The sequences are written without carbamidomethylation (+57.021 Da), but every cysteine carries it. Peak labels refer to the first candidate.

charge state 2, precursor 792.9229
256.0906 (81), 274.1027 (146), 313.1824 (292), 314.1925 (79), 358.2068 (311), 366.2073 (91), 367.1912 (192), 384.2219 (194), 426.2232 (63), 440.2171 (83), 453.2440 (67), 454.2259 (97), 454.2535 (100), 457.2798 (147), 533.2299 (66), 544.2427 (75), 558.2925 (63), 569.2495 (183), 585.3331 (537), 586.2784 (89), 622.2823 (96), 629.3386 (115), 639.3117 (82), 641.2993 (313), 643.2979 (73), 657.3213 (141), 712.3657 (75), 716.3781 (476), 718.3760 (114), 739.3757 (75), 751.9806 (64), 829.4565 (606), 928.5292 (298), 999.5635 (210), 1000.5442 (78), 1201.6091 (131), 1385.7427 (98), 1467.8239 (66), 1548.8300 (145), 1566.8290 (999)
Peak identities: 358.2068 -> y4 | 457.2798 -> y5 +V | 585.3331 -> y7 +GA | 716.3781 -> y8 +M | 829.4565 -> y9 +L | 928.5292 -> y10 +V | 999.5635 -> y11 +A | 1201.6091 -> y13 +SD | 1385.7427 -> y15 +LA | 313.1824 -> b3 +QAL | 384.2219 -> b4 +A | 586.2784 -> b6 +SD | 657.3213 -> b7 +A | 366.2073 -> b4-H2O | 367.1912 -> b4-NH3 | 453.2440 -> b5-H2O | 454.2259 -> b5-NH3 | 569.2495 -> b6-NH3 | 639.3117 -> b7-H2O | 739.3757 -> b8-NH3 | 256.0906 -> int ASD-H2O | 274.1027 -> int ASD
Match: QALASDAVLMGAVGGPK [tentative]; or QAIASDAVLMGAVGGPK [tentative]
I/L variants: identical fragment masses.

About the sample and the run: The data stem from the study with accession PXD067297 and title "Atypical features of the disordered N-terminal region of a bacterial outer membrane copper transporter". The sample was obtained from Caulobacter vibrioides NA1000. Sample conditions: strain: NA1000; medium: PYE. The sample was digested using trypsin. MS/MS acquired on timsTOF Pro.